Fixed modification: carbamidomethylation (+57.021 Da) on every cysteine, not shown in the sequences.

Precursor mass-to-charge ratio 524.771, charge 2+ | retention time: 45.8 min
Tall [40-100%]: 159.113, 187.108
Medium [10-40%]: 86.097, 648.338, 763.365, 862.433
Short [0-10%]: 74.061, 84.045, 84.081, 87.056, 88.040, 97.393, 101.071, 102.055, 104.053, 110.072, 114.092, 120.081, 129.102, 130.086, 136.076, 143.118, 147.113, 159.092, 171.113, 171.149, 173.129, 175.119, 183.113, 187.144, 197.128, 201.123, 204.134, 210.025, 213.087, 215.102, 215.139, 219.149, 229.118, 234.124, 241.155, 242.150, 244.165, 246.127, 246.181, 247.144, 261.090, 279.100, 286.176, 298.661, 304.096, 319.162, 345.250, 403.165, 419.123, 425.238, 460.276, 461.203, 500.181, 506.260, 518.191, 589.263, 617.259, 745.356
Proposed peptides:
1. SVVDGMDVVK [0.99]
Molecular formula: C44H77N11O16S
Share of listed intensity explained: 59%
Protein match: Peptidyl-prolyl cis-trans isomerase (PLOB_00030013, A0ABN8NWU6)
Location: 170-179
Peak assignments: 147.113 -> y1, 246.181 -> y2, 345.250 -> y3, 460.276 -> y4, 648.338 -> y6, 763.365 -> y7, 862.433 -> y8, 187.108 -> b2, 286.176 -> b3, 589.263 -> b6, 129.102 -> y1-H2O, 130.086 -> y1-NH3, 745.356 -> y7-H2O, 159.113 -> a2, 215.102 -> internal VD, 304.096 -> internal DGM, 403.165 -> internal VDGM, 419.123 -> internal DGMD, 84.081 -> Imm-K-NH3, 88.040 -> Imm-D, 104.053 -> Imm-M

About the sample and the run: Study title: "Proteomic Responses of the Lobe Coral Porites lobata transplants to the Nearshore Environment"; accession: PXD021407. Sample source (organism): Porites lobata. Experimental condition: material: coral fragment; extract: host S9 post-mitochondrial protein fraction, tryptic digest. Proteins were cut into peptides with trypsin. MS/MS on Q Exactive, fragmentation by HCD.